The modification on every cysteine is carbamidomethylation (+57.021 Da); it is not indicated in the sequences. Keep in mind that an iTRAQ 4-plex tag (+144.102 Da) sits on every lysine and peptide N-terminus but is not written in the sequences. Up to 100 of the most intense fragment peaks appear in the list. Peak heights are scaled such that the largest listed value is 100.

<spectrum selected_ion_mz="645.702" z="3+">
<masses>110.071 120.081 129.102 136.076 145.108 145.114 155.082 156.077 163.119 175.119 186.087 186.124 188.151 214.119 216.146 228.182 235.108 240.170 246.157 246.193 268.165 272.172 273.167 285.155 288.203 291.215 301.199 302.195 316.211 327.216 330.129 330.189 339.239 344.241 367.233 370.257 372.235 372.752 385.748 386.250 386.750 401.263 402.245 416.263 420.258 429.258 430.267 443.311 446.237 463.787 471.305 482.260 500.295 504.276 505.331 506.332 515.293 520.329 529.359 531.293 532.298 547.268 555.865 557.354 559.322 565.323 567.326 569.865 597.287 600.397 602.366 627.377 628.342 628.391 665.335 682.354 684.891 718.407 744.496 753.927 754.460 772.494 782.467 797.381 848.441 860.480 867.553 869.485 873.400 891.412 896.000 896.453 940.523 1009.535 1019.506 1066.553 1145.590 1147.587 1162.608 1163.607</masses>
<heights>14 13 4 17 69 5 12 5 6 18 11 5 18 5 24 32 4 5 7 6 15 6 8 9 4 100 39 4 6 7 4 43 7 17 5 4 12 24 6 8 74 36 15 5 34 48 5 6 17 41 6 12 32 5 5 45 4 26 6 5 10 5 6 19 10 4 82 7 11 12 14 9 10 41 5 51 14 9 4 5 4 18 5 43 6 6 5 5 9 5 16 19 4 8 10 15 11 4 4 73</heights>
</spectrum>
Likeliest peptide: ANVAKPGLVDDFEK [99%]
PTMs: only the fixed ones
Chemical formula: C79[13C]9H143N20[15N]3O25
Calculated monoisotopic mass: 1934.0838 Da
Explained intensity: 66%
Neutral mass: 1934.084 Da
Order not fixed by the main ion series: none
Peak identities: 120.081 [immonium F] | 145.108 [tag ion] | 155.082 [int. PG] | 186.124 [int. NV-CO] | 188.151 [a1] | 214.119 [int. NV] | 216.146 [b1] | 268.165 [int. PGL] | 285.155 [int. NVA] | 291.215 [y1] | 302.195 [a2] | 330.129 [int. VDD] | 330.189 [b2] | 344.241 [int. AK] | 367.233 [int. PGLV] | 370.257 [int. KP] | 386.750 [b5++] | 401.263 [a3] | 402.245 [y2-H2O] | 420.258 [y2] | 429.258 [b3] | 443.311 [int. VAK] | 463.787 [b7++] | 482.260 [int. PGLVD] | 500.295 [b4] | 520.329 [b8++] | 557.354 [int. NVAK] | 567.326 [y3] | 569.865 [b9++] | 597.287 [int. PGLVDD] | 627.377 [b10++] | 682.354 [y4] | 684.891 [b11++] | 718.407 [y10++] | 744.496 [a5] | 753.927 [y11++] | 772.494 [b5] | 797.381 [y5] | 860.480 [y13++] | 896.453 [y6] | 1009.535 [y7] | 1066.553 [y8] | 1145.590 [y9-H2O] | 1163.607 [y9]

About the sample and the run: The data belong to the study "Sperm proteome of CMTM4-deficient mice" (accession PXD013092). The material is from Mus musculus. Sample details: material: sperm; itraq mix: Cmtm4 knockout and wild type. Protease for the digest: trypsin. Instrument = Q Exactive.